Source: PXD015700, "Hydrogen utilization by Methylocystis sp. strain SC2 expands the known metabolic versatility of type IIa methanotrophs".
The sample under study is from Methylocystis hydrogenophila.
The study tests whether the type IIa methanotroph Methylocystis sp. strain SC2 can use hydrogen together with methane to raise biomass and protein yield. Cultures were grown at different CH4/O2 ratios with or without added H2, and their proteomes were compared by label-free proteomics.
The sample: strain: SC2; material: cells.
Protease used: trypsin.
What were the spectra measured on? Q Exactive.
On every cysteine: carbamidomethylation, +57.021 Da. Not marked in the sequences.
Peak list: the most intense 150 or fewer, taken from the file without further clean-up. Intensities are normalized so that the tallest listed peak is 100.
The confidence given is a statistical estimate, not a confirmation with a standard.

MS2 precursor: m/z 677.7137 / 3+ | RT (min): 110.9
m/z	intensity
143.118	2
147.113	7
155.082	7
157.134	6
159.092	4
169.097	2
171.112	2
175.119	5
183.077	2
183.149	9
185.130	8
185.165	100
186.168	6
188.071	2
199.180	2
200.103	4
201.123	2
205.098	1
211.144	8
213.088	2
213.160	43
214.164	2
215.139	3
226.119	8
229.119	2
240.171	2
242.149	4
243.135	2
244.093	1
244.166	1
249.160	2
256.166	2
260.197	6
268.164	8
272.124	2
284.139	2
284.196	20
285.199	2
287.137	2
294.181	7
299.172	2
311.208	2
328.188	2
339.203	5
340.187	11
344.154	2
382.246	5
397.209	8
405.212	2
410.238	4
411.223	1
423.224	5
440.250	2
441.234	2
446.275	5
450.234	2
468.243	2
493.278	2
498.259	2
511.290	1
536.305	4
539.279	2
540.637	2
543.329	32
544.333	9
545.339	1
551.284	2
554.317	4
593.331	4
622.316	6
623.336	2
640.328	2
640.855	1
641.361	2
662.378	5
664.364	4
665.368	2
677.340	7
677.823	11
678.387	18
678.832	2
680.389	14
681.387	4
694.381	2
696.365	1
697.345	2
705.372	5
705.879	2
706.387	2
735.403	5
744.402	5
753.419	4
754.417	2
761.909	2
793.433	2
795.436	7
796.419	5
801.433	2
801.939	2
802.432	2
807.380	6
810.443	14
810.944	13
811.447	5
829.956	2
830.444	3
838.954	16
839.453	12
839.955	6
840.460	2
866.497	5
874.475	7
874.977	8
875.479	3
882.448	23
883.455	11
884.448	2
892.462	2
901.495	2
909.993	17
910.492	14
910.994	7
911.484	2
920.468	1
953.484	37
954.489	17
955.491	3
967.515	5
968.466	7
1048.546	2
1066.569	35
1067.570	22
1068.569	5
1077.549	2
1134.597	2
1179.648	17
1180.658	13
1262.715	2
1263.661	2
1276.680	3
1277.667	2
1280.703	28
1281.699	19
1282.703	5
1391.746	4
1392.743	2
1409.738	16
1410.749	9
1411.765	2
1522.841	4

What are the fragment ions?
y1+ +K = 147.113; y2+ +L = 260.197; y3+ +W = 446.275; y4+ +P = 543.329; y5+ +H = 680.389; y7+ +SD = 882.448; y8+ +A = 953.484; y9+ +L = 1066.569; y10+ +L = 1179.648; y11+ +T = 1280.703; y11++ = 640.855; y12+ +E = 1409.738; y12++ = 705.372; y13+ +L = 1522.841; y13++ = 761.909; y14++ +P = 810.443; y15++ +G = 838.954; y16++ +A = 874.475; y17++ +A = 909.993; b2+ +VI = 213.160; b3+ +A = 284.196; b16++ = 793.433; y8-H2O++ = 468.243; y9-H2O+ = 1048.546; y11-NH3+ = 1263.661; y12-H2O+ = 1391.746; y12-H2O++ = 696.365; y14-H2O++ = 801.433; y15-H2O++ = 829.956; y15-NH3++ = 830.444; a2+ = 185.165; GP internal = 155.082; IA-CO internal = 157.134; PL-CO internal = 183.149; IA internal = 185.130; AAG internal = 200.103; PL internal = 211.144; TL internal = 215.139; AGP internal = 226.119; LE internal = 243.135; IAA internal = 256.166; GPL internal = 268.164; PW internal = 284.139; AGPL internal = 339.203; PLE internal = 340.187; GPLE internal = 397.209; PLET internal = 441.234; PLETL internal = 554.317; imm. W = 159.092; a2+ 13C = 186.168; b2+ 13C = 214.164; b3+ 13C = 285.199; y4+ 13C = 544.333; y4+ 13C2 = 545.339; y11++ 13C = 641.361; y5+ 13C = 681.387; y12++ 13C = 705.879; y12++ 13C2 = 706.387; y14-H2O++ 13C = 801.939; y14++ 13C = 810.944; y14++ 13C2 = 811.447; y15++ 13C = 839.453; y15++ 13C2 = 839.955; y15++ 13C3 = 840.460; y16++ 13C = 874.977; y16++ 13C2 = 875.479; y7+ 13C = 883.455; y17++ 13C = 910.492; y17++ 13C2 = 910.994; y8+ 13C = 954.489; y8+ 13C2 = 955.491; y9+ 13C = 1067.570; y9+ 13C2 = 1068.569; y10+ 13C = 1180.658; y11+ 13C = 1281.699; y11+ 13C2 = 1282.703; y12-H2O+ 13C = 1392.743; y12+ 13C = 1410.749

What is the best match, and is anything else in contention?
- VIAAGPLETLLASDHPWLK 0.99

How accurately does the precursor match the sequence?
The mass error is -0.4 ppm, as the calculated m/z is 677.7140.

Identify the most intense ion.
The ion observed at m/z 185.165 is a2+. It represents the first 2 residues (VI), charge 1+, minus CO.